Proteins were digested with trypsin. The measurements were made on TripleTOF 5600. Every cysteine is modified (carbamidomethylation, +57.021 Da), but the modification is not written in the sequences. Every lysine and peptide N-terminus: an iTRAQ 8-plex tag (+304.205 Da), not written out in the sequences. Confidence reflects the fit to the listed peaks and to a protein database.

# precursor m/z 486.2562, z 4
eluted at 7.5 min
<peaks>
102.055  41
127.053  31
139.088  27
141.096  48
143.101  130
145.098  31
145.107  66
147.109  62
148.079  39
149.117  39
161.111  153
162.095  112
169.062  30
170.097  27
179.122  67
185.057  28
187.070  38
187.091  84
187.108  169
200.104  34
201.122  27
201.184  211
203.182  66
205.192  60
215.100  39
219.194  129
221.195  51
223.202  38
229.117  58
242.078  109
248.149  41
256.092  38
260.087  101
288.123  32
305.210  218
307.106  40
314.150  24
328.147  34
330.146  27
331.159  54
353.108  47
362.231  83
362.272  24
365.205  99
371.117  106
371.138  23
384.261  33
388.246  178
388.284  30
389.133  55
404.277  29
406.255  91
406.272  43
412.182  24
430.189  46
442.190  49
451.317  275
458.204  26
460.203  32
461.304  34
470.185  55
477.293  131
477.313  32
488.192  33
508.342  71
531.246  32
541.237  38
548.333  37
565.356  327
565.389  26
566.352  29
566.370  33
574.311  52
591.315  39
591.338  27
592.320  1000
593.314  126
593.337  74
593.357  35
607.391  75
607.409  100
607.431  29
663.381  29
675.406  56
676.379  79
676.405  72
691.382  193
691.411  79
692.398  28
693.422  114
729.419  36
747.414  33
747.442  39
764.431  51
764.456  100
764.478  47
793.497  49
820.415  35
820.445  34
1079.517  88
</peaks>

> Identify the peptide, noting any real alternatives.
TADVEGSDVAQNK
Chance of being right: 99%
Other possibilities: none

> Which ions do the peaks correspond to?
102.06 → imm. E
242.08 → internal-GSD-H2O
260.09 → internal-GSD
305.21 → tag ion
406.26 → b1
451.32 → y1
477.29 → b2
548.33 → y2-NH3
565.36 → y2
574.31 → b3-H2O
592.32 → b3
675.41 → y3-H2O
676.41 → y3-NH3
691.38 → b4
693.42 → y3
747.44 → y4-NH3
764.46 → y4
820.45 → b5
1079.52 → b8

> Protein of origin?
MBD domain-containing protein (Ahy_B01g055378, A0A445AW10), residues 266 to 278; it is shared, with other genes numbering 1.